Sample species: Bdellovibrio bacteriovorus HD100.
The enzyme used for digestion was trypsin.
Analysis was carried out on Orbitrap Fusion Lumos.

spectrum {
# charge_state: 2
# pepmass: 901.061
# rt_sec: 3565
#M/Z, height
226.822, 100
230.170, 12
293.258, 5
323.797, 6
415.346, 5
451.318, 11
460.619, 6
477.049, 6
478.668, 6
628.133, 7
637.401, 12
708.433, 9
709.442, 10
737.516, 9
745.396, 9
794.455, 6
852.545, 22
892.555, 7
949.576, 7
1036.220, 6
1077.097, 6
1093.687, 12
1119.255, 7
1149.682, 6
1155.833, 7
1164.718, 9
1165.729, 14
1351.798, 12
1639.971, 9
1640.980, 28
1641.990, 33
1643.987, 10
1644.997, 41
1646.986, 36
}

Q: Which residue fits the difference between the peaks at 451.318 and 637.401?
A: The residue matching the gap of 186.083 is tryptophan (W), residue mass 186.079.

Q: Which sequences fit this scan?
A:
1. (+304.21)-K(+304.21)DQLAWK(+304.21) (confident, 98%)

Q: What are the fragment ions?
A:
- 451.318: y_1 +K(+304.21)
- 637.401: y_2 +W
- 708.433: y_3 +A
- 949.576: y_5 +QL
- 737.516: b_1 +(+304.21)-K(+304.21)
- 852.545: b_2 +D
- 1093.687: b_4 +QL
- 1164.718: b_5 +A
- 892.555: p-17^2

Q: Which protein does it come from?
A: 2-methylcitrate dehydratase (Bd2500, Q6MKA6), residues 18 to 24.